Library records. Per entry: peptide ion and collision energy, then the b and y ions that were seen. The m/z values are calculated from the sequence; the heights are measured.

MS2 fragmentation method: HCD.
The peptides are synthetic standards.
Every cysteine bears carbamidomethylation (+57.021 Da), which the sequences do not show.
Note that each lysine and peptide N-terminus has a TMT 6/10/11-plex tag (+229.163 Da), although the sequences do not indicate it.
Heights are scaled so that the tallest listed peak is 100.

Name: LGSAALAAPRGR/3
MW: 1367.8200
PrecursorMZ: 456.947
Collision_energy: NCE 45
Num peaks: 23
175.119 30 y1
232.140 16 y2
243.151 7 y4²⁺
278.669 4 y5²⁺
314.188 5 y6²⁺
343.254 18 b1
370.730 3 y7²⁺
400.276 18 b2
406.248 3 y8²⁺
441.767 3 y9²⁺
485.294 10 y4
487.308 72 b3
513.794 6 y11²⁺
556.331 7 y5
558.345 100 b4
627.369 13 y6
629.382 77 b5
740.453 5 y7
742.466 13 b6
811.490 4 y8
882.527 2 y9
969.559 1 y10
1026.580 3 y11

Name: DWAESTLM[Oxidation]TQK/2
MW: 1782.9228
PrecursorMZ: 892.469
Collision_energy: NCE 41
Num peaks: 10
345.197 100 b1
376.276 38 y1
504.334 31 y2
531.276 45 b2
602.314 41 b3
605.382 26 y3
731.356 45 b4
818.388 24 b5
919.436 26 b6
1032.520 8 b7

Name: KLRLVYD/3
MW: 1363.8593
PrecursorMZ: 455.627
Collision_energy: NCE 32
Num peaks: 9
134.045 88 y1
294.218 31 b1²⁺
297.108 100 y2
350.760 23 b2²⁺
428.810 38 b3²⁺
485.352 35 b4²⁺
534.887 85 b5²⁺
616.418 27 b6²⁺
778.446 15 y6

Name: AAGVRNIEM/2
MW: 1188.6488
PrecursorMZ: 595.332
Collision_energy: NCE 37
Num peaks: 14
150.058 17 y1
279.101 7 y2
301.207 50 b1
342.721 57 b5²⁺
372.244 28 b2
399.743 70 b6²⁺
429.266 70 b3
456.285 26 b7²⁺
520.806 100 b8²⁺
528.334 100 b4
662.329 11 y5
684.435 9 b5
818.419 30 y7
889.456 85 y8

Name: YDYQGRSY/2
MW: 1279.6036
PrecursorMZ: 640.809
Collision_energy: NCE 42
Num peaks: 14
182.081 21 y1
269.113 14 y2
393.234 19 b1
425.214 4 y3
482.236 6 y4
506.756 5 b6²⁺
508.260 100 b2
550.272 3 b7²⁺
610.294 27 y5
671.324 27 b3
773.358 62 y6
799.382 17 b4
856.404 15 b5
888.385 13 y7

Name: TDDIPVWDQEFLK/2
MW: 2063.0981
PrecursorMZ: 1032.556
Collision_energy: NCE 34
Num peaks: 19
331.218 8 b1
376.276 40 y1
446.245 15 b2
489.360 18 y2
561.272 100 b3
636.428 13 y3
674.356 31 b4
765.471 5 y4
771.409 5 b5
870.477 10 b6
893.529 16 y5
1008.556 7 y6
1056.556 3 b7
1171.583 8 b8
1194.636 7 y7
1293.704 2 y8
1390.757 15 y9
1503.841 4 y10
1618.868 1 y11

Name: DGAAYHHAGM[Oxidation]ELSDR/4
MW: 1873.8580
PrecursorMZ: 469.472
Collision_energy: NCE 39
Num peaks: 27
175.119 56 y1
245.635 1 y4²⁺
290.146 10 y2
327.830 5 b7³⁺
345.197 7 b1
351.509 6 b8³⁺
370.516 21 b9³⁺
377.178 100 y3
402.219 22 b2
419.527 5 b10³⁺
422.711 10 b6²⁺
462.542 1 b11³⁺
473.256 35 b3
490.262 26 y4
491.241 35 b7²⁺
500.236 1 b12³⁺
516.232 2 y9²⁺
526.759 16 b8²⁺
544.293 29 b4
555.270 46 b9²⁺
584.762 1 y10²⁺
619.305 10 y5
628.788 11 b10²⁺
693.309 4 b11²⁺
707.356 14 b5
844.415 17 b6
894.399 1 y8